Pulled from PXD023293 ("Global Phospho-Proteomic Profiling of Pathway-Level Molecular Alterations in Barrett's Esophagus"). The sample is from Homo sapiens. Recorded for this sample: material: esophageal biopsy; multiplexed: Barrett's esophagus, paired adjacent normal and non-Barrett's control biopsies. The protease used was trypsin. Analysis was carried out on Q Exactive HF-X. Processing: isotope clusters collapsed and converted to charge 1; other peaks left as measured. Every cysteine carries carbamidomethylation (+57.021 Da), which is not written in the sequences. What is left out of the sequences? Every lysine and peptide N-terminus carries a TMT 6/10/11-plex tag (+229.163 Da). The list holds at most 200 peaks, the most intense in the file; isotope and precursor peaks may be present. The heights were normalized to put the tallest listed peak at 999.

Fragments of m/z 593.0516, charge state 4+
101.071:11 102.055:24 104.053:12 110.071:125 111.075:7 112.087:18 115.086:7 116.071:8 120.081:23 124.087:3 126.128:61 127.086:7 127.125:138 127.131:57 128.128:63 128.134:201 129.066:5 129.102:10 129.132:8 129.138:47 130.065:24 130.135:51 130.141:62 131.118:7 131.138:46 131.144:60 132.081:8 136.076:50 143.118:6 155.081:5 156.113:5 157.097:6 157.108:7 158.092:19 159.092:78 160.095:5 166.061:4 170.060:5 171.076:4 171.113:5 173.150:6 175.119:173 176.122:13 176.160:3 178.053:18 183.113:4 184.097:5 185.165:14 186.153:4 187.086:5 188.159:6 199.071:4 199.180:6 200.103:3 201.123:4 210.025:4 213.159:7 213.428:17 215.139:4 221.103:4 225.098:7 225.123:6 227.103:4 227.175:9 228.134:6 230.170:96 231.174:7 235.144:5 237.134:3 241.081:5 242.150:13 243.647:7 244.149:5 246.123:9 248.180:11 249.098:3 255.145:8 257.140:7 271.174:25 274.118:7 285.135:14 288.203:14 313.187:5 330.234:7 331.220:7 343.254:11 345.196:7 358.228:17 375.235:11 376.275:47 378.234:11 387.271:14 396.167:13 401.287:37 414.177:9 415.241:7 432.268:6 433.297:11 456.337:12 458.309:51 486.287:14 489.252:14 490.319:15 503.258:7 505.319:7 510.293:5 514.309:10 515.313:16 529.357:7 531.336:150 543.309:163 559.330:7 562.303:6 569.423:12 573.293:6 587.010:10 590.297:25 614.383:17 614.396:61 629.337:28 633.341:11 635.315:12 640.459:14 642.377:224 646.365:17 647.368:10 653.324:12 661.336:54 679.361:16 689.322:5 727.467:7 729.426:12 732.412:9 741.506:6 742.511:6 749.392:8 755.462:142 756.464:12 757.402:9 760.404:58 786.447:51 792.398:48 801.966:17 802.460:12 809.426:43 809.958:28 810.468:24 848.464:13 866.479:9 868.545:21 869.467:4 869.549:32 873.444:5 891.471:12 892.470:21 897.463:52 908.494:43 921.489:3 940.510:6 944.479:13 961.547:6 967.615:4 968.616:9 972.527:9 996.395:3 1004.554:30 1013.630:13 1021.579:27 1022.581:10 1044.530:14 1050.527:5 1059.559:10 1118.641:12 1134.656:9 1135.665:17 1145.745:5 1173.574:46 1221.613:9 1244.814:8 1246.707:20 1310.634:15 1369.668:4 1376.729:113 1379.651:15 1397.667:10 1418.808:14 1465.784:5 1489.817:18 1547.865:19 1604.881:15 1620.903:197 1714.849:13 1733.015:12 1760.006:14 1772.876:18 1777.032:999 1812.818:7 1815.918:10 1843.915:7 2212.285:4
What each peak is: 175.119 -> y1; 288.203 -> y2; 387.271 -> y3; 458.309 -> y4; 614.396 -> y6; 729.426 -> y7; 786.447 -> y8; 972.527 -> y9; 1059.559 -> y10; 345.196 -> b1; 489.252 -> b3; 590.297 -> b4; 661.336 -> b5; 760.404 -> b6; 897.463 -> b7; 1044.530 -> b8; 1173.574 -> b9; 1310.634 -> b10; 1397.667 -> b11; 1812.818 -> b15; 157.108 -> y1-H2O; 158.092 -> y1-NH3; 271.174 -> y2-NH3; 1379.651 -> b11-H2O; 562.303 -> a4; 633.341 -> a5; 732.412 -> a6; 869.467 -> a7; 1369.668 -> a11; 228.134 -> internal-GVA; 396.167 -> internal-HFE-H2O; 414.177 -> internal-HFE; 102.055 -> imm E; 110.071 -> imm H; 112.087 -> imm R-NH3; 120.081 -> imm F; 159.092 -> imm W; 230.170 -> intact tag; 126.128 -> reporter ion; 127.125 -> reporter ion; 127.131 -> reporter ion; 128.128 -> reporter ion; 128.134 -> reporter ion; 129.132 -> reporter ion; 129.138 -> reporter ion; 130.135 -> reporter ion; 130.141 -> reporter ion; 131.138 -> reporter ion; 131.144 -> reporter ion; 111.075 -> imm H iso1; 160.095 -> imm W iso1; 176.122 -> y1 iso1; 231.174 -> intact tag iso1
Call: DGSTAVHFEHSWGDGVAVLR
Probability correct: 99%
Mods: only the fixed ones; Bonds covered: 18 of 19; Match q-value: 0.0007; Protein's organism: Homo sapiens; Observed mass: 2368.177 Da; Residues the ladder does not order: G2-S3